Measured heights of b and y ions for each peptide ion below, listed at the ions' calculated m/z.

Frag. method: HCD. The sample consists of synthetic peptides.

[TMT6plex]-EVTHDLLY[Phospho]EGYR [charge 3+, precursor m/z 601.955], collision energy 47
175.1190 / 420 = y1
338.1823 / 80 = y2
348.6975 / 240 = b4 2+
359.2128 / 769 = b1
395.2037 / 340 = y3
406.2110 / 809 = b5 2+
458.2812 / 689 = b2
462.7531 / 50 = b6 2+
524.2463 / 110 = y4
559.3289 / 999 = b3
767.2760 / 150 = y5
811.4147 / 70 = b5
880.3600 / 130 = y6
993.4442 / 90 = y7
1108.4711 / 30 = y8

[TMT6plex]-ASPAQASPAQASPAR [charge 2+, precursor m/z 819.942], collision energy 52
175.1190 / 609 = y1
246.1561 / 40 = y2
301.2073 / 999 = b1
343.2088 / 260 = y3
388.2393 / 759 = b2
430.2408 / 110 = y4
485.2921 / 30 = b3
501.2780 / 70 = y5
556.3292 / 380 = b4
629.3365 / 30 = y6
684.3878 / 260 = b5
700.3737 / 20 = y7
755.4249 / 110 = b6
797.4265 / 110 = y8
842.4570 / 80 = b7
884.4584 / 40 = y9
955.4955 / 30 = y10
1010.5468 / 20 = b9
1251.6440 / 20 = y13

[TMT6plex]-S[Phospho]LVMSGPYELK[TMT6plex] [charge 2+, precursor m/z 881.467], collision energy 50
376.2757 / 999 = y1
397.1686 / 529 = b1
489.3598 / 430 = y2
510.2526 / 30 = b2
609.3210 / 90 = b3
618.4024 / 180 = y3
781.4657 / 40 = y4
878.5185 / 60 = y5
935.5400 / 50 = y6

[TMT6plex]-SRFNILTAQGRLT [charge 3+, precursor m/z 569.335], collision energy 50
120.0655 / 216 = y1
233.1496 / 133 = y2
237.1553 / 716 = b2 2+
317.2022 / 316 = b1
367.7110 / 999 = b4 2+
389.2507 / 166 = y3
424.2530 / 516 = b5 2+
446.2722 / 250 = y4
473.3033 / 150 = b2
480.7950 / 466 = b6 2+
531.3189 / 583 = b7 2+
566.8375 / 150 = b8 2+
574.3307 / 216 = y5
617.3511 / 67 = y11 2+
620.3718 / 100 = b3
630.8668 / 100 = b9 2+
645.3679 / 633 = y6
659.3774 / 83 = b10 2+
734.4147 / 300 = b4
746.4155 / 533 = y7
847.4988 / 183 = b5
859.4996 / 183 = y8
960.5828 / 83 = b6
1061.6305 / 67 = b7
1132.6676 / 83 = b8

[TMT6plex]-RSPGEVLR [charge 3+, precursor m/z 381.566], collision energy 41
175.1190 / 999 = y1
193.6393 / 340 = b1 2+
194.1394 / 30 = y3 2+
288.2030 / 180 = y2
314.1924 / 70 = b4 2+
378.7137 / 440 = b5 2+
379.2138 / 120 = y7 2+
386.2713 / 40 = b1
387.2714 / 220 = y3
516.3140 / 100 = y4
573.3355 / 310 = y5
670.3882 / 160 = y6
756.4202 / 110 = b5
757.4203 / 100 = y7

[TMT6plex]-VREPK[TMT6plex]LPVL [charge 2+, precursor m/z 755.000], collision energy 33
231.1703 / 50 = y2
328.2231 / 140 = y3
329.2386 / 50 = b1
441.3072 / 20 = y4
485.3397 / 110 = b2
534.8502 / 170 = b5 2+
590.8844 / 80 = y8 2+
591.3922 / 789 = b6 2+
614.3823 / 160 = b3
639.9185 / 170 = b7 2+
689.4528 / 999 = b8 2+
895.6178 / 190 = y6
1024.6604 / 70 = y7
1180.7615 / 30 = y8
1181.7771 / 130 = b6

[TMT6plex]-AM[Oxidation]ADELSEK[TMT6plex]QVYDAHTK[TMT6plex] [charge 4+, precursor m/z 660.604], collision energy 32
301.2073 / 34 = b1
307.6948 / 482 = y3 2+
343.2133 / 689 = y4 2+
376.2757 / 344 = y1
400.7268 / 103 = y5 2+
477.3234 / 999 = y2
482.2585 / 69 = y6 2+
516.6364 / 34 = y9 3+
614.3823 / 276 = y3
626.3560 / 103 = y12 3+
634.3068 / 138 = b4
669.3701 / 172 = y13 3+
685.4194 / 69 = y4
721.6979 / 138 = b15 3+
725.3866 / 207 = b9 2+
731.3915 / 69 = y15 3+
755.3805 / 69 = b16 3+
763.3494 / 207 = b5
774.4509 / 34 = y9 2+
780.4033 / 34 = y16 3+
789.4159 / 276 = b10 2+
800.4464 / 138 = y5
838.9501 / 207 = b11 2+
876.4334 / 69 = b6
882.4882 / 69 = y11 2+
920.4818 / 69 = b12 2+
963.5097 / 103 = y6
977.9952 / 655 = b13 2+
1013.5138 / 310 = b14 2+

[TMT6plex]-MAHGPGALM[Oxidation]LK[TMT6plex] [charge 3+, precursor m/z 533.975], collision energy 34
285.1570 / 190 = b3 2+
313.6677 / 270 = b4 2+
318.7012 / 40 = y3 2+
361.2107 / 90 = b1
362.1941 / 50 = b5 2+
376.2757 / 779 = y1
390.7048 / 809 = b6 2+
426.2234 / 999 = b7 2+
432.2478 / 340 = b2
482.7654 / 340 = b8 2+
487.7990 / 160 = y7 2+
489.3598 / 819 = y2
516.3097 / 90 = y8 2+
556.2831 / 170 = b9 2+
569.3067 / 490 = b3
626.3282 / 360 = b4
636.3952 / 340 = y3
749.4792 / 140 = y4
780.4024 / 40 = b6
820.5164 / 30 = y5
851.4395 / 80 = b7
877.5378 / 50 = y6
1031.6121 / 30 = y8

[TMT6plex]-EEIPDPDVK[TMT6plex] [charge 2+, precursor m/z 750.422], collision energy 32
359.2128 / 130 = b1
376.2757 / 180 = y1
475.3441 / 509 = y2
488.2554 / 589 = b2
590.3711 / 20 = y3
601.3395 / 490 = b3
687.4238 / 999 = y4
698.3922 / 20 = b4
802.4508 / 30 = y5
813.4192 / 659 = b5
899.5035 / 340 = y6
1012.5876 / 40 = y7
1025.4989 / 160 = b7
1124.5673 / 30 = b8
1141.6302 / 20 = y8

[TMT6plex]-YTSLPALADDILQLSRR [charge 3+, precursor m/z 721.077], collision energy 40
175.1190 / 500 = y1
209.6297 / 20 = y3 2+
330.2010 / 50 = y5 2+
331.2201 / 20 = y2
386.7430 / 90 = y6 2+
393.2336 / 200 = b1
418.2521 / 50 = y3
443.2851 / 420 = y7 2+
494.2812 / 180 = b2
500.7986 / 320 = y8 2+
531.3362 / 50 = y4
558.3120 / 20 = y9 2+
581.3132 / 679 = b3
593.8306 / 40 = y10 2+
650.3726 / 40 = y11 2+
659.3947 / 60 = y5
685.8912 / 10 = y12 2+
694.3973 / 999 = b4
734.4175 / 160 = y13 2+
772.4788 / 50 = y6
790.9596 / 20 = y14 2+
791.4501 / 100 = b5
834.4756 / 80 = y15 2+
862.4872 / 460 = b6
884.9995 / 40 = y16 2+
885.5629 / 80 = y7
975.5712 / 70 = b7
994.0567 / 30 = b16 2+
1000.5898 / 60 = y8
1115.6167 / 20 = y9
1161.6353 / 30 = b9
1186.6538 / 20 = y10
1276.6622 / 70 = b10
1467.8278 / 20 = y13

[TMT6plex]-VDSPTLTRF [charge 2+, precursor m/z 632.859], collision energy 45
166.0863 / 60 = y1
322.1874 / 120 = y2
329.2386 / 300 = b1
423.2350 / 80 = y3
444.2656 / 999 = b2
531.2976 / 829 = b3
536.3191 / 40 = y4
550.3191 / 20 = b8 2+
628.3503 / 70 = b4
637.3668 / 20 = y5
729.3980 / 450 = b5
734.4196 / 90 = y6
821.4516 / 420 = y7
842.4821 / 70 = b6
936.4785 / 50 = y8

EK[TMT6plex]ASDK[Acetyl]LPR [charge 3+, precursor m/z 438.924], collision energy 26
175.1190 / 190 = y1
193.1315 / 30 = y3 2+
244.1575 / 70 = b2 2+
272.1717 / 999 = y2
278.1843 / 80 = y4 2+
279.6761 / 70 = b3 2+
335.6978 / 90 = y5 2+
379.2138 / 210 = y6 2+
385.2558 / 529 = y3
414.7323 / 70 = y7 2+
487.3078 / 719 = b2
555.3613 / 470 = y4
558.3448 / 220 = b3
593.3613 / 130 = y8 2+
645.3769 / 40 = b4
670.3882 / 619 = y5
757.4203 / 260 = y6
760.4039 / 150 = b5
828.4574 / 90 = y7

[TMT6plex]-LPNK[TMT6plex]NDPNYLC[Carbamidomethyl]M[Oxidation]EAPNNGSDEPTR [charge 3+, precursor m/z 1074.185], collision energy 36
175.1190 / 40 = y1
343.2543 / 310 = b1
373.2194 / 170 = y3
456.3076 / 10 = b4 2+
502.2620 / 230 = y4
513.3290 / 30 = b5 2+
543.7441 / 30 = y10 2+
554.3500 / 10 = b3
570.8425 / 999 = b6 2+
579.2627 / 10 = y11 2+
617.2889 / 20 = y5
619.3689 / 10 = b7 2+
676.3903 / 130 = b8 2+
704.3210 / 20 = y6
757.9220 / 150 = b9 2+
761.3424 / 50 = y7
814.4641 / 100 = b10 2+
875.3854 / 40 = y8
894.4794 / 60 = b11 2+
967.9971 / 10 = b12 2+
989.4283 / 30 = y9
1025.6508 / 20 = b5
1032.5183 / 30 = b13 2+
1068.0369 / 20 = b14 2+
1086.4811 / 330 = y10
1140.6777 / 140 = b6
1157.5182 / 120 = y11
1173.5847 / 10 = b16 2+
1286.5608 / 60 = y12
1351.7734 / 10 = b8
1593.6268 / 10 = y14
1627.9208 / 10 = b10